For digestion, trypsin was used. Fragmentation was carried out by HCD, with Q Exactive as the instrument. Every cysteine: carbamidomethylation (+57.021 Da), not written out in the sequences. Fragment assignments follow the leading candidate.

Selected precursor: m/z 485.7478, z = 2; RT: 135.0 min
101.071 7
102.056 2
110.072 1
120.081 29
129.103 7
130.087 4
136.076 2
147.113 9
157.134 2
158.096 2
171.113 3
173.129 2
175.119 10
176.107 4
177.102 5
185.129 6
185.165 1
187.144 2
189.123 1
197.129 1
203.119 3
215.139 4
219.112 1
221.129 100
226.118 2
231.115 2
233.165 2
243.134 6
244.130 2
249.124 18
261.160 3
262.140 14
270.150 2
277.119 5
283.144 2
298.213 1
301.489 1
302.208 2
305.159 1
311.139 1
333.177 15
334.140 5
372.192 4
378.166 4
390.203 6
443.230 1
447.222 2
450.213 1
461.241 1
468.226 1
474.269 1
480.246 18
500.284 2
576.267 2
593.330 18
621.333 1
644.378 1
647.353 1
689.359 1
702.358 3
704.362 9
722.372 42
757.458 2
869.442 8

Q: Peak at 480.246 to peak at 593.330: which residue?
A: They sit 113.084 apart, and that matches leucine or isoleucine (L/I) (residue mass 113.084).

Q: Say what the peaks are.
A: immonium E at 102.056 | immonium F at 120.081 | y1-H2O at 129.103 | y1-NH3 at 130.087 | y1 at 147.113 | int(EL-CO) at 215.139 | int(FA) at 219.112 | a2 at 221.129 | b2-H2O at 231.115 | int(LF-CO) at 233.165 | int(EL) at 243.134 | y2-H2O at 244.130 | b2 at 249.124 | int(LF) at 261.160 | y2 at 262.140 | int(FE) at 277.119 | y3 at 333.177 | int(FAD) at 334.140 | int(FEL-H2O) at 372.192 | b3 at 378.166 | int(FEL) at 390.203 | int(LFAD) at 447.222 | int(ELFA) at 461.241 | y4 at 480.246 | y5 at 593.330 | y6-H2O at 704.362 | y6 at 722.372 | y7 at 869.442

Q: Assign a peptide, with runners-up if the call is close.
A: TFELFADK, 99%